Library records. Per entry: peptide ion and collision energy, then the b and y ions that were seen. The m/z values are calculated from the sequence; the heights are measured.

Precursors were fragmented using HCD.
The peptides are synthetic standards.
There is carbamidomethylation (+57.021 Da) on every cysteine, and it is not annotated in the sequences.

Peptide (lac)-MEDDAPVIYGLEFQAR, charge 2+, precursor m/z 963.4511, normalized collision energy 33
175.119 (194) = y1
246.156 (81) = y2
374.215 (59) = y3
521.283 (197) = y4
650.326 (175) = y5
763.410 (73) = y6
820.431 (507) = y7
983.495 (647) = y8
1096.579 (378) = y9
1195.647 (85) = y10
1292.700 (999) = y11
1363.737 (106) = y12
1478.764 (62) = y13
1722.833 (43) = y15

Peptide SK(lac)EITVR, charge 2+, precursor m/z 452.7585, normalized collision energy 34
175.119 (255) = y1
274.187 (42) = y2
288.155 (184) = b2
375.235 (182) = y3
409.243 (31) = y6 2+
417.198 (105) = b3
488.319 (386) = y4
530.282 (20) = b4
617.362 (999) = y5
817.478 (51) = y6

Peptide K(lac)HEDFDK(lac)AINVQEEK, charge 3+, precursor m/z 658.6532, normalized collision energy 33
147.113 (341) = y1
276.155 (192) = y2
338.182 (816) = b2
405.198 (104) = y3
430.230 (71) = y7 2+
467.225 (166) = b3
522.735 (230) = b7 2+
533.257 (306) = y4
558.254 (135) = b8 2+
582.252 (350) = b4
632.325 (298) = y5
729.320 (266) = b5
746.368 (999) = y6
844.347 (470) = b6
859.452 (573) = y7
930.489 (372) = y8
1044.463 (306) = b7
1115.500 (645) = b8
1130.605 (50) = y9

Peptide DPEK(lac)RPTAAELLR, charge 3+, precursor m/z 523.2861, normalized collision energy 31
175.119 (697) = y1
201.147 (15) = y3 2+
213.087 (236) = b2
288.203 (110) = y2
301.187 (145) = y5 2+
342.130 (119) = b3
349.677 (75) = b5 2+
387.229 (50) = y7 2+
401.287 (218) = y3
448.727 (83) = b7 2+
484.246 (133) = b8 2+
513.806 (588) = y9 2+
519.764 (20) = b9 2+
530.330 (180) = y4
542.246 (47) = b4
601.367 (289) = y5
613.864 (411) = y10 2+
672.404 (261) = y6
678.386 (999) = y11 2+
697.370 (24) = b12 2+
698.347 (51) = b5
726.912 (55) = y12 2+
773.452 (131) = y7
870.504 (112) = y8

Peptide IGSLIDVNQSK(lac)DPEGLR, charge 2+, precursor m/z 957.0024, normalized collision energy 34
171.113 (192) = b2
175.119 (574) = y1
258.145 (308) = b3
288.203 (79) = y2
345.224 (155) = y3
371.229 (218) = b4
474.267 (31) = y4
484.313 (30) = b5
571.320 (999) = y5
686.347 (55) = y6
813.404 (38) = b15 2+
900.460 (46) = y16 2+
940.510 (124) = b9
973.495 (213) = y8
1101.553 (58) = y9
1215.596 (243) = y10
1314.665 (102) = y11
1342.685 (91) = b12
1429.692 (184) = y12
1542.776 (71) = y13

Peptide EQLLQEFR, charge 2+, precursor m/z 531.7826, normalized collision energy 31
175.119 (738) = y1
258.108 (505) = b2
290.148 (50) = y4 2+
322.187 (559) = y2
346.690 (28) = y5 2+
371.193 (206) = b3
451.230 (259) = y3
467.261 (172) = y7 2+
484.277 (63) = b4
579.289 (999) = y4
692.373 (787) = y5
805.457 (836) = y6
933.515 (17) = y7

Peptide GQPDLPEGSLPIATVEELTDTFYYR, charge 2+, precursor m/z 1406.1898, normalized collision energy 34
175.119 (284) = y1
186.087 (328) = b2
511.251 (230) = b5
749.362 (999) = y5
1078.520 (229) = y8
1607.759 (281) = y13
1817.896 (419) = y15

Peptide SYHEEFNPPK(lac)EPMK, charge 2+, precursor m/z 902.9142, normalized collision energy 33
147.113 (151) = y1
278.153 (103) = y2
375.206 (487) = y3
388.162 (487) = b3
504.249 (80) = y4
517.204 (290) = b4
646.247 (281) = b5
704.365 (36) = y5
715.815 (15) = b11 2+
777.867 (125) = y12 2+
793.315 (145) = b6
801.417 (196) = y6
898.470 (999) = y7
907.358 (266) = b7
1004.411 (58) = b8
1012.513 (141) = y8
1101.464 (18) = b9
1159.582 (118) = y9
1288.624 (126) = y10
1301.580 (19) = b10
1417.667 (98) = y11
1430.622 (40) = b11